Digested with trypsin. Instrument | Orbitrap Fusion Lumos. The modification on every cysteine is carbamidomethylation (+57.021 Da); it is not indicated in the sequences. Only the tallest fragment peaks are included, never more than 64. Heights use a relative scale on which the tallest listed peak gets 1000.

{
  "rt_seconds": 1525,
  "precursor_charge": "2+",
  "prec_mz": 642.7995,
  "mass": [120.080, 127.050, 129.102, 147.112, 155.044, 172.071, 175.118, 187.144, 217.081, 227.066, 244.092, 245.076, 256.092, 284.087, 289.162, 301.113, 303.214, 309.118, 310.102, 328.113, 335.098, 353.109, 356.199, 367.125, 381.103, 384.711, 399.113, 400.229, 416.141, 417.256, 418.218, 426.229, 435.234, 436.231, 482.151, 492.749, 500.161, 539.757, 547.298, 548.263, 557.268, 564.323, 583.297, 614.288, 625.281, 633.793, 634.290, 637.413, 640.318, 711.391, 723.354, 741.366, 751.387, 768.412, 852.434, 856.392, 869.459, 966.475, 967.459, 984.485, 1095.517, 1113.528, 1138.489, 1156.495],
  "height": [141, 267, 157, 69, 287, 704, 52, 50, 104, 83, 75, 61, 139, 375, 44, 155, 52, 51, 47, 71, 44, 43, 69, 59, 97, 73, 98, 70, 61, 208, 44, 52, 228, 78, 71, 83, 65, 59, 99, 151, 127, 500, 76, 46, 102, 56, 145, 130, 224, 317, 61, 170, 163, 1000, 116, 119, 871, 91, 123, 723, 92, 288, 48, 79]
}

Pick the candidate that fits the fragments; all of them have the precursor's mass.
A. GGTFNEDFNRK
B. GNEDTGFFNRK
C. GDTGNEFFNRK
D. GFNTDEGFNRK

Final answer: B, GNEDTGFFNRK. Matching the b and y ions to the spectrum gives 6 for A, 19 for B, 8 for C and 7 for D.

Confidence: very strong
Peak annotations:
| m/z | ion |
|---|---|
| 768.412 | y6 |
| 869.459 | y7 |
| 984.485 | y8 |
| 172.071 | b2 |
| 564.323 | y4 |
| 284.087 | b3-17 |
| 711.391 | y5 |
| 1113.528 | y9 |
| 155.044 | b2-17 |
| 435.234 | y7^2 |
| 417.256 | y3 |
| 751.387 | y6-17 |
| 129.102 | y1-18 |
| 301.113 | b3 |
| 548.263 | y9-18^2 |
| 634.290 | prec-17^2 |
| 120.080 | imm F |
| 557.268 | y9^2 |
| 967.459 | y8-17 |
| 852.434 | y7-17 |
| 217.081 | internal DT |
| 547.298 | y4-17 |
| 399.113 | b4-17 |
| 1095.517 | y9-18 |
| 966.475 | y8-18 |
| 492.749 | y8^2 |
| 227.066 | internal ED-18 |
| 244.092 | internal NE |
| 384.711 | y6^2 |
| 400.229 | y3-17 |
| 356.199 | y5^2 |
| 147.112 | y1 |
| 500.161 | b5-17 |
| 245.076 | internal ED |
| 416.141 | b4 |
| 633.793 | prec-18^2 |
| 303.214 | y2 |
| 426.229 | y7-18^2 |
| 1138.489 | b10 |
| 614.288 | y10^2 |
| 418.218 | internal FNR |